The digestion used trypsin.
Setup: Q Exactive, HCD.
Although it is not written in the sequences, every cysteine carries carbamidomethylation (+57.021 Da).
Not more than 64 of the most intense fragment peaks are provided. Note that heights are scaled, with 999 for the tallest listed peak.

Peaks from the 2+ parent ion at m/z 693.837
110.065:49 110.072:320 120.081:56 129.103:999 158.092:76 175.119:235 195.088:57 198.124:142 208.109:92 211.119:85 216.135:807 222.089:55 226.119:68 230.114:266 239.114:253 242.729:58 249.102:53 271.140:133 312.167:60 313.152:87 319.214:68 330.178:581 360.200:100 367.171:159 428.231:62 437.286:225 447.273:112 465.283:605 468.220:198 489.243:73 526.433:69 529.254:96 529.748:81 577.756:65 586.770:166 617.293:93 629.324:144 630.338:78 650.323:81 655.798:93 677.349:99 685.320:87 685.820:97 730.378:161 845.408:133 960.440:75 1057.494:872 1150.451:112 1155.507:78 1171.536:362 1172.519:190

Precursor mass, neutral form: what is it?
1385.659 Da. Working: subtract the proton mass 1.00728 from the m/z, then multiply by 2.

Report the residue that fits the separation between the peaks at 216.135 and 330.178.
Gap of 114.043 observed, consistent with residue mass 114.043 for asparagine (N).

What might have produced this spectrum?
SKNPDDLQEANR
Reliability: near certain
Other candidates: n/a

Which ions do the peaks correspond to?
1057.49 y9, 216.14 b2, 330.18 b3, 1171.54 y10, 175.12 y1, 730.38 y6, 198.12 b2-H2O, 845.41 y7, 360.20 y3, 685.82 precursor-NH3 2+ isotope, 529.25 y9 2+, 313.15 b3-NH3, 685.32 precursor-NH3 2+, 650.32 y11 2+, 158.09 y1-NH3, 960.44 y8, 489.24 y4, 577.76 y10-NH3 2+, 312.17 b3-H2O

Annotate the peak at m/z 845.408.
The ion y7 gives the peak at m/z 845.408; it corresponds to the last 7 residues (DLQEANR), charge 1+.

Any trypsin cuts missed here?
The chain stayed uncut after K2, which makes 1.

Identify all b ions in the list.
b2 and b3.

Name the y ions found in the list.
y1, y3, y4, y6, y7, y8, y9, y10 and y11.